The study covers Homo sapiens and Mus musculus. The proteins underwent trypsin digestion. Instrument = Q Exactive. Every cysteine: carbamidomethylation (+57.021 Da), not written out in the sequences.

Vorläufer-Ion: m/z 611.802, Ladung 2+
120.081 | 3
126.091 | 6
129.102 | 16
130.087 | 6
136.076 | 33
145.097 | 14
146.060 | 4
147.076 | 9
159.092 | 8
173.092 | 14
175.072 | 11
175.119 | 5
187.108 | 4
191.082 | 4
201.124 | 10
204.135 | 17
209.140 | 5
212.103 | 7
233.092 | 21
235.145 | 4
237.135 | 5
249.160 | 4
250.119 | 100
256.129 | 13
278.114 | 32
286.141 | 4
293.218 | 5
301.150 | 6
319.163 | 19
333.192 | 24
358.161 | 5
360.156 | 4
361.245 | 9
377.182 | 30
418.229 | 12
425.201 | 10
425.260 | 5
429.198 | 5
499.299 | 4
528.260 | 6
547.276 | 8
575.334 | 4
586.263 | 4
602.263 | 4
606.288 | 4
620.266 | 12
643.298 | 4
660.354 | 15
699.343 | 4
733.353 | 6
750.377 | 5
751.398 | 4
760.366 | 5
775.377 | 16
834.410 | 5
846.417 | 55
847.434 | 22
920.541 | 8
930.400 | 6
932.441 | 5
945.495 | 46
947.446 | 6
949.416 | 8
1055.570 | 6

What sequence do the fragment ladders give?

Charge 2+ and m/z 611.802 put the neutral mass of the precursor at 1221.589 Da.

In the y series, reading runs from the C-terminus and begins at water plus a proton (19.018):
y2 204.135: +185.117 = a gap that fits G + K (order open)
y3 319.163: +115.028 = D
y4 418.229: +99.066 = V
y5 547.276: +129.047 = E
y6 660.354: +113.078 = L/I
y7 775.377: +115.023 = D
y8 846.417: +71.040 = A
y9 945.495: +99.078 = V
Gap between the last y ion and the whole peptide (MH+): 277.10 = a gap that fits N + Y (order open)

b series, reading in from the N-terminus, initial value a proton (1.007):
b2 278.114: +277.107 = a gap that fits N + Y (order open)
b3 377.182: +99.068 = V

Result: [277.107 Da]VADLEVD[185.117 Da], incomplete where a mass is shown. Each L may be isoleucine.

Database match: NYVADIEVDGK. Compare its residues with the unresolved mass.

277.107: NY, 277.106 by calculation
185.117: GK, 185.116 by calculation
Its calculated mass is 1221.588 Da, and the precursor gives 1221.589.

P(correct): 99%
Peak annotations: y_1-H2O 129.10 | y_1-NH3 130.09 | imm(Y) 136.08 | y_2-NH3 187.11 | y_2 204.14 | a_2 250.12 | b_2 278.11 | internal VAD 286.14 | y_3-H2O 301.15 | y_3 319.16 | internal DIE 358.16 | b_3-NH3 360.16 | b_3 377.18 | y_4 418.23 | internal ADIE 429.20 | y_5 547.28 | y_6 660.35 | y_7 775.38 | y_8 846.42 | y_9 945.50